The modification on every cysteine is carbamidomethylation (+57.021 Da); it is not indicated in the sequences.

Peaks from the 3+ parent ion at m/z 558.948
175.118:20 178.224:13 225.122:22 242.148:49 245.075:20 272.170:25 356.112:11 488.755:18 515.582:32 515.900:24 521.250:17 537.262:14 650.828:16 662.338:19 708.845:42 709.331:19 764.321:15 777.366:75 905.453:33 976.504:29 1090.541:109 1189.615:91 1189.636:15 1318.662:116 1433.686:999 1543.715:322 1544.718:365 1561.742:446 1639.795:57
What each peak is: 175.118 (y1), 662.338 (y5), 777.366 (y6), 905.453 (y7), 976.504 (y8), 488.755 (y8++), 1090.541 (y9), 1189.615 (y10), 1318.662 (y11), 1433.686 (y12), 1561.742 (y13), 521.250 (y13+++), 242.148 (b2), 537.262 (y9-NH3++), 650.828 (y11-H2O++), 708.845 (y12-NH3++), 1543.715 (y13-H2O), 1544.718 (y13-NH3), 225.122 (b2-NH3), 245.075 (DE internal)
Likeliest peptide: IQDEVNAKDEETKR - secure, 99%
Modifications: none
Elemental formula: C68H115N21O28
Matched intensity: 93%
Cleavages seen: 10 of 13
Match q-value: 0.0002

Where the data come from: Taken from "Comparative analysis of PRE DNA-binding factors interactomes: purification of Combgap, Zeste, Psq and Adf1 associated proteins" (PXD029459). Organism of origin: Drosophila melanogaster. The enzyme used for digestion was trypsin. Acquired on Orbitrap Fusion Lumos.